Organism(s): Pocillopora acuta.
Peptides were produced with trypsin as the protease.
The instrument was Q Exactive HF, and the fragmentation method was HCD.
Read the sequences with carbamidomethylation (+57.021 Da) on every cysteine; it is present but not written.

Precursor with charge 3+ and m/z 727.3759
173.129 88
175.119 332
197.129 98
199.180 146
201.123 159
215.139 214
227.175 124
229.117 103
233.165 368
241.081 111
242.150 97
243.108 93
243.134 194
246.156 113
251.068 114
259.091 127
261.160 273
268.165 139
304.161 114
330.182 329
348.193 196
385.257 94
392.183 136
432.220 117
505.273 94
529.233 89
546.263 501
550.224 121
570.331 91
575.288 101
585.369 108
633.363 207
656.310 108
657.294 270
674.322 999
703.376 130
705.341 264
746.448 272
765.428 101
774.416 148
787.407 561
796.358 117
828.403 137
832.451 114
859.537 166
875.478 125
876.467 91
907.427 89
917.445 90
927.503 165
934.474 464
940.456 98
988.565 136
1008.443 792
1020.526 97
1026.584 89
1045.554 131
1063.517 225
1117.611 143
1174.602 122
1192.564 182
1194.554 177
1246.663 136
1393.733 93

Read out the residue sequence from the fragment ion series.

Taking the precursor at m/z 727.3759 with its charge of 3+, we get a neutral mass of 2179.106 Da.

y ions, from the C-terminus, starting at water plus a proton (19.018):
y1 175.119: +156.101 = R
y2 304.161: +129.042 = E
y3 432.220: +128.059 = Q
y4 546.263: +114.043 = N
y5 674.322: +128.059 = Q
y6 787.407: +113.085 = L/I
y7 934.474: +147.067 = F
y8 1063.517: +129.043 = E
y9 1192.564: +129.047 = E
Remainder from the last y ion to MH+: 987.55 = a gap of unknown composition

The b series goes from the N-terminus, and its starting value is a proton (1.007):
b ion 633.363: +632.356 = a gap of unknown composition
b ion 746.448: +113.085 = L/I
b ion 859.537: +113.089 = L/I
b ion 988.565: +129.028 = E
b ion 1117.611: +129.046 = E
b ion 1246.663: +129.052 = E
b ion 1393.733: +147.070 = F

The steps fix (632.356 Da)LLEEEFLQNQER, where a mass stands for residues that they leave open. Each L may be isoleucine.

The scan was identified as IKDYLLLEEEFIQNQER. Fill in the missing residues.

632.356 Da is IKDYL, whose residues add up to 632.353.
Its calculated mass is 2179.116 Da, and the precursor gives 2179.106.

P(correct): 0.99
Fragment ions: 175.119 is y1+ +R; 304.161 is y2+ +E; 432.220 is y3+ +Q; 546.263 is y4+ +N; 674.322 is y5+ +Q; 787.407 is y6+ +I; 934.474 is y7+ +F; 1063.517 is y8+ +E; 1192.564 is y9+ +E; 633.363 is b5+; 746.448 is b6+ +L; 859.537 is b7+ +L; 988.565 is b8+ +E; 1117.611 is b9+ +E; 1246.663 is b10+ +E; 1393.733 is b11+ +F; 529.233 is y4-NH3+; 656.310 is y5-H2O+; 657.294 is y5-NH3+; 917.445 is y7-NH3+; 199.180 is internal LL-CO; 215.139 is internal LE-CO; 227.175 is internal LL; 233.165 is internal FI-CO; 241.081 is internal EE-H2O; 242.150 is internal IQ; 243.108 is internal QN; 243.134 is internal LE; 259.091 is internal EE; 261.160 is internal FI; 392.183 is internal DYL